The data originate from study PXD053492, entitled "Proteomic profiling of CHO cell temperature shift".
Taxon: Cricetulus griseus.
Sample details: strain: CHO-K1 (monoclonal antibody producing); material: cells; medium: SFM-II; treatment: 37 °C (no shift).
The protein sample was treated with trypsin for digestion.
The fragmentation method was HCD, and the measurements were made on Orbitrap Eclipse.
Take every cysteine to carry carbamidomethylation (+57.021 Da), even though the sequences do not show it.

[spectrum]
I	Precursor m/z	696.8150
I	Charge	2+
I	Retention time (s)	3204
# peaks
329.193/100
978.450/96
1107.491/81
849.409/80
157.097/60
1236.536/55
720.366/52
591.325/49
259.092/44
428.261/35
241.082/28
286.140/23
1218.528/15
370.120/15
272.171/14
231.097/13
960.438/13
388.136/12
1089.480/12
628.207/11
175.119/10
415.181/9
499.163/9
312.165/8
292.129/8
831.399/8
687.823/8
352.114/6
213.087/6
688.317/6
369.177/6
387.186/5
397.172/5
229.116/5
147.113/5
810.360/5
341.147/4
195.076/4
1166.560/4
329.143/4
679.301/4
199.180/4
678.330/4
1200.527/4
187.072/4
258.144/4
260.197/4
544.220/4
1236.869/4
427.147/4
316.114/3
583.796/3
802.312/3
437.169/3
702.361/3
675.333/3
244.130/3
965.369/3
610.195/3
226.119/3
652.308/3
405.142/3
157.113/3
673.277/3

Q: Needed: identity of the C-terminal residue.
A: Arginine, written R.

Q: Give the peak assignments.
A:
157.097,b2
175.119,y1
229.116,int VE
231.097,int EE-CO
241.082,int EE-H2O
258.144,a3
259.092,int EE
272.171,y2
286.140,b3
312.165,y3-NH3
329.193,y3
387.186,a4
388.136,int EEE
397.172,b4-H2O
415.181,b4
428.261,y4
544.220,b5
591.325,y5
702.361,y6-H2O
720.366,y6
802.312,b7
831.399,y7-H2O
849.409,y7
960.438,y8-H2O
965.369,b8
978.450,y8
1089.480,y9-H2O
1107.491,y9
1236.536,y10

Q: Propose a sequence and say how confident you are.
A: GVEEEEEYVGPR
Chance of being right: 99%
Other candidates: -

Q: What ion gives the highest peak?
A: The ion observed at m/z 329.193 is y3. It represents the last 3 residues (GPR), charge 1+.